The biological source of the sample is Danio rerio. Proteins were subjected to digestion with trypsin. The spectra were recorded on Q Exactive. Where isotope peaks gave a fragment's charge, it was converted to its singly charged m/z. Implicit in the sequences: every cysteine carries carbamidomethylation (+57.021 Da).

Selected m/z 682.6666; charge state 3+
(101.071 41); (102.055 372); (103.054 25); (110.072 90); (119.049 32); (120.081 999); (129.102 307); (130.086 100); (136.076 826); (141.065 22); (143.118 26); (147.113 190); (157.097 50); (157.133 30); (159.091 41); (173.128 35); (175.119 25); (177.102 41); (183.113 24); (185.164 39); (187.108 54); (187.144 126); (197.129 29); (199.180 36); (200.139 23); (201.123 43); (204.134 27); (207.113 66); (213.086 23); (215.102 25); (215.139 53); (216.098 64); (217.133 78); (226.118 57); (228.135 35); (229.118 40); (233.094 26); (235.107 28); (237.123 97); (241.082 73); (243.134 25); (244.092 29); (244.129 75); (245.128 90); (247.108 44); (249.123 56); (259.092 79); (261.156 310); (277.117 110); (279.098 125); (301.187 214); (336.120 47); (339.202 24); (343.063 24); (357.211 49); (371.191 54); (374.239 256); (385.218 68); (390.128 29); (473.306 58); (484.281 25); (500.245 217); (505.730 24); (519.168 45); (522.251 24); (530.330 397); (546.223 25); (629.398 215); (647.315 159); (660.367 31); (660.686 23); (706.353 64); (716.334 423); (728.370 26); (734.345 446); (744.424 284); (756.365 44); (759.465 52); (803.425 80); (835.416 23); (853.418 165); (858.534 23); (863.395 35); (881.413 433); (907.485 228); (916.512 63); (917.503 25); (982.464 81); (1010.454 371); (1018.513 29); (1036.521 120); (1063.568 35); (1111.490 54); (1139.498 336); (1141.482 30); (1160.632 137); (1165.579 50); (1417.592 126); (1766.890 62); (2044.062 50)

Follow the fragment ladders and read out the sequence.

Precursor m/z 682.6666, charge 3+, neutral mass 2044.978 Da.

y series read C-terminus first; origin at water plus a proton (19.018):
y1 147.113: +128.095 = K
y2 261.156: +114.043 = N
y3 374.239: +113.083 = L/I
y4 473.306: +99.067 = V
y5 530.330: +57.024 = G
y6 629.398: +99.068 = V
y7 744.424: +115.026 = D
y8 907.485: +163.061 = Y
y9 1036.521: +129.036 = E
y10 1165.579: +129.058 = E
MH+ exceeds the last y ion by 880.41, corresponding to a stretch that the mass alone does not identify

b-ion series, N-terminus onward, starting at 1.007 (a proton):
b? 385.218: +384.211 = a stretch that the mass alone does not identify
b? 500.245: +115.027 = D
b? 647.315: +147.070 = F
b? 734.345: +87.030 = S
b? 881.413: +147.068 = F
b? 1010.454: +129.041 = E
b? 1139.498: +129.044 = E
b? 1417.592: +278.094 = possibly D + Y, or F + M, or M + M(+15.99) (order not shown)

Sequence with mass gaps: (384.211 Da)DFSFEEYDVGVLNK. Read L as L or I.

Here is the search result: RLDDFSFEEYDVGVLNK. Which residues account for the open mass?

- RLD: calculated 384.212, observed 384.211
Its calculated mass is 2044.974 Da, and the precursor gives 2044.978.

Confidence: 99%
Peak annotations: {"imm E": 102.055, "imm F": 120.081, "y1-H2O": 129.102, "y1-NH3": 130.086, "imm Y": 136.076, "y1": 147.113, "VG internal": 157.097, "DV-CO internal": 187.108, "LN-CO internal": 200.139, "LD-CO internal": 201.123, "FS-CO internal": 207.113, "DV internal": 215.102, "LN internal": 228.135, "LD internal": 229.118, "FS internal": 235.107, "EE-H2O internal": 241.082, "y2-NH3": 244.129, "FE-CO internal": 249.123, "EE internal": 259.092, "y2": 261.156, "FE internal": 277.117, "YD internal": 279.098, "y3-NH3": 357.211, "DVGV internal": 371.191, "y3": 374.239, "b3": 385.218, "y4": 473.306, "b4": 500.245, "b8^2": 505.730, "y5": 530.330, "y6": 629.398, "b5": 647.315, "a6": 706.353, "b6-H2O": 716.334, "b6": 734.345, "y7": 744.424, "a7": 853.418, "b7-H2O": 863.395, "b7": 881.413, "y8": 907.485, "a8": 982.464, "b8": 1010.454, "y9-H2O": 1018.513, "y9": 1036.521, "b9": 1139.498, "y10": 1165.579, "b11": 1417.592}